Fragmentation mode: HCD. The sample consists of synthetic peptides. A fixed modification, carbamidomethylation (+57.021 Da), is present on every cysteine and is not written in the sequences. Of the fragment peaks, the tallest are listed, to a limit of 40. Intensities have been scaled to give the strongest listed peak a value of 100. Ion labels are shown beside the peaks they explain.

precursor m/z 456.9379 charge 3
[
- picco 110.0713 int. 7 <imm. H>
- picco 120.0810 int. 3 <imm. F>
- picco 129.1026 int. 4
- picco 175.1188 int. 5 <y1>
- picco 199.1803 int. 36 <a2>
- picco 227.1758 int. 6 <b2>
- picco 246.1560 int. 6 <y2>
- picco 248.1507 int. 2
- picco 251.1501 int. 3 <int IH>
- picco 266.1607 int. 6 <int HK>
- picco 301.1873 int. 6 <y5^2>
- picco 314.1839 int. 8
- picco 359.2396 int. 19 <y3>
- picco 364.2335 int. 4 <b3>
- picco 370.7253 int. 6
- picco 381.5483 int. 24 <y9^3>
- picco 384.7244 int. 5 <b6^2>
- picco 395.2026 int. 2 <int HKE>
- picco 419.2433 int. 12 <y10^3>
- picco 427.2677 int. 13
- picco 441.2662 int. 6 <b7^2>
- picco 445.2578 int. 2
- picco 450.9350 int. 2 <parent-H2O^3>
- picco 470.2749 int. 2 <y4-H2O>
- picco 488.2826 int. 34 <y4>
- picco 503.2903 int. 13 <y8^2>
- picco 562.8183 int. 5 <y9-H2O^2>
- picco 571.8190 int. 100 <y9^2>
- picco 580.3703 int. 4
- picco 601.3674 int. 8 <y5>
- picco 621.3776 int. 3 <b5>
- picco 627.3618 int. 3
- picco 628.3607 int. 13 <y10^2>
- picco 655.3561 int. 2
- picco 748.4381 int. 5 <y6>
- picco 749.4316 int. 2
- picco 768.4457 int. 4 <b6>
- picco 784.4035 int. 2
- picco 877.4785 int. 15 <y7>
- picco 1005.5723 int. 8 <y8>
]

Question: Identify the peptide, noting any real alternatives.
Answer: LIHKEFLELAR
ID confidence: high